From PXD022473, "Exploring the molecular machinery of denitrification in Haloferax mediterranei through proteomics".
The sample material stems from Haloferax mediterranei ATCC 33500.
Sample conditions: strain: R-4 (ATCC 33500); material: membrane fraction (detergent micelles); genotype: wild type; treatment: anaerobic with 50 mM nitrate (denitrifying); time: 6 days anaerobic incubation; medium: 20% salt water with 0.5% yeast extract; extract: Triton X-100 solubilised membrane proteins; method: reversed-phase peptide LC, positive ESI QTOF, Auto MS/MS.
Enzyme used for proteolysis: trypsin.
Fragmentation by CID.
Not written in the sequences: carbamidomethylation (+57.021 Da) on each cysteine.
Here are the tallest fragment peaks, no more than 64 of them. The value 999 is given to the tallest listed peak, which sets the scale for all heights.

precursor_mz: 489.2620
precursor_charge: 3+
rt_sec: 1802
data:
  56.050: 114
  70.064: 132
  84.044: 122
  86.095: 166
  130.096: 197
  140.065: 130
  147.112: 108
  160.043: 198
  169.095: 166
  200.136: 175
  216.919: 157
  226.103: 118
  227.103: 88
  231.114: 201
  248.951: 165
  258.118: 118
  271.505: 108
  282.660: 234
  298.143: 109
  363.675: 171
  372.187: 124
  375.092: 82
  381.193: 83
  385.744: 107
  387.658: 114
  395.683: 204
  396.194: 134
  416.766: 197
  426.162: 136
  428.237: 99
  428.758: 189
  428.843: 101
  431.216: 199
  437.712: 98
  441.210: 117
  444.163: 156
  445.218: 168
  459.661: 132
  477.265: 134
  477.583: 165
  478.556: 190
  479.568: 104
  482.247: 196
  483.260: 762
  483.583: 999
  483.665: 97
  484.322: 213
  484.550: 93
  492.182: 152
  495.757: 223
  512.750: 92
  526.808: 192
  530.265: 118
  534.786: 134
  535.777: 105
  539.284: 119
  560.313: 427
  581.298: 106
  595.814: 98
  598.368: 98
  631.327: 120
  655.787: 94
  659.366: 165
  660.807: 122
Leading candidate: QFISHGHVTVGGAR [0.90]
Mods: none
Explained intensity: 35%
Peak identities:
483.583  p-NH3(3+)
483.260  p-H2O(3+)
560.313  y6
495.757  y10(2+)
395.683  b7-NH3(2+)
431.216  int(HGHV)
445.218  b8-NH3(2+)
86.095  imm(L/I)
372.187  b3-NH3
84.044  imm(Q-NH3)
539.284  y11(2+)
530.265  y11-H2O(2+)
595.814  y12(2+)